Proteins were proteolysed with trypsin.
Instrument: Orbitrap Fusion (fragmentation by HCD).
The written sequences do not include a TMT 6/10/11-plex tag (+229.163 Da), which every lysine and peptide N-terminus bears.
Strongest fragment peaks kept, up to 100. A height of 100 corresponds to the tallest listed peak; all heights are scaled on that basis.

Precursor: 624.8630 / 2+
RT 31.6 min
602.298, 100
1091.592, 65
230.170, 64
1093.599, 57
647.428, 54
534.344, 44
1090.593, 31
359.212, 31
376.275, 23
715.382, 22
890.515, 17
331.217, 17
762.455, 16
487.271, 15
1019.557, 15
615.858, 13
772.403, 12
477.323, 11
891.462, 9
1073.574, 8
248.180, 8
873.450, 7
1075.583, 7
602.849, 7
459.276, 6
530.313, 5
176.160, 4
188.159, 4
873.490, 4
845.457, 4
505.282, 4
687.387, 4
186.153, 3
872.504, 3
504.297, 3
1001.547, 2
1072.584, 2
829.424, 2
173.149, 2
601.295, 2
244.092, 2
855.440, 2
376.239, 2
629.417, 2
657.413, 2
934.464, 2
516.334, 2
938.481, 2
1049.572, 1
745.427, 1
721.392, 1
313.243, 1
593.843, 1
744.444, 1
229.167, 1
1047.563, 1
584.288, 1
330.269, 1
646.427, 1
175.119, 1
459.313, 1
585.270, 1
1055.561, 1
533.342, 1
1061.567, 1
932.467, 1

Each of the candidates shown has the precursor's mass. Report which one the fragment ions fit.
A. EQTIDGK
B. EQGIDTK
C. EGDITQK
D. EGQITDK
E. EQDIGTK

E
Totals of matched b and y ions: 6 for A, 8 for B, 4 for C, 4 for D and 12 for E.

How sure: firm
Assigned peaks: 602.298 b3; 230.170 intact tag; 647.428 y4; 534.344 y3; 359.212 b1; 376.275 y1; 715.382 b4; 890.515 y6; 331.217 a1; 762.455 y5; 487.271 b2; 615.858 precursor-H2O++; 772.403 b5; 477.323 y2; 873.450 b6; 459.276 a2; 873.490 y6-NH3; 845.457 a6; 687.387 a4; 872.504 y6-H2O; 244.092 int. QD; 855.440 b6-H2O; 629.417 y4-H2O; 516.334 y3-H2O; 745.427 y5-NH3; 744.444 y5-H2O; 584.288 b3-H2O; 459.313 y2-H2O; 585.270 b3-NH3